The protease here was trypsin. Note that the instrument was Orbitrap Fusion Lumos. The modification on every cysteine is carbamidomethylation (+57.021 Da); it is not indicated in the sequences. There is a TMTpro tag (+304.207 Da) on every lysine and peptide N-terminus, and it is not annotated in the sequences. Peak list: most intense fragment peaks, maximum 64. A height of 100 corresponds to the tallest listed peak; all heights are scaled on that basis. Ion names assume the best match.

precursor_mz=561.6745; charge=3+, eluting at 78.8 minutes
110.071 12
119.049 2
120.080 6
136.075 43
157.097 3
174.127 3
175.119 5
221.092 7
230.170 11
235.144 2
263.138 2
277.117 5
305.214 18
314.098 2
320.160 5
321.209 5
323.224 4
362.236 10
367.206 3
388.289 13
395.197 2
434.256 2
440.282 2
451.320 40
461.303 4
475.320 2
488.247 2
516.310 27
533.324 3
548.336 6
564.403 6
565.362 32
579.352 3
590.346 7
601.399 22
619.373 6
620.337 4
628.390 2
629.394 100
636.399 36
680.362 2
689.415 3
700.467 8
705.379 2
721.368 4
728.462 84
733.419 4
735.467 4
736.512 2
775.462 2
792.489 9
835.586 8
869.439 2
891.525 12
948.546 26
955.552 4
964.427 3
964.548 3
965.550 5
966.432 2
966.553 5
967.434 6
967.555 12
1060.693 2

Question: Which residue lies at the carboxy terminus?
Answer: Lysine [K].

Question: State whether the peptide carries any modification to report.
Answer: Negative.

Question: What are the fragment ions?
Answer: y1+ 451.32; y2+ 565.36; y3+ 636.40; y4+ 735.47; y5+ 792.49; y6+ 955.55; b1+ 362.24; b3+ 516.31; b4+ 629.39; b5+ 728.46; b6+ 891.53; b7+ 948.55; y2-NH3+ 548.34; y3-NH3+ 619.37; y5-NH3+ 775.46; a4+ 601.40; a5+ 700.47; internal-GV 157.10; internal-YG 221.09; internal-VY-CO 235.14; internal-VY 263.14; internal-VYG 320.16; Y immonium 136.08; intact tag 305.21

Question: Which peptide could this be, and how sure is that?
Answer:
* GPGLVYGVANK (0.99)

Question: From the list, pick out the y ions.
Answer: y1, y2, y3, y4, y5 and y6.

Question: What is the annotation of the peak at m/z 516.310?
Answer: m/z 516.310 corresponds to b3+, i.e. the first 3 residues (GPG), charge 1+.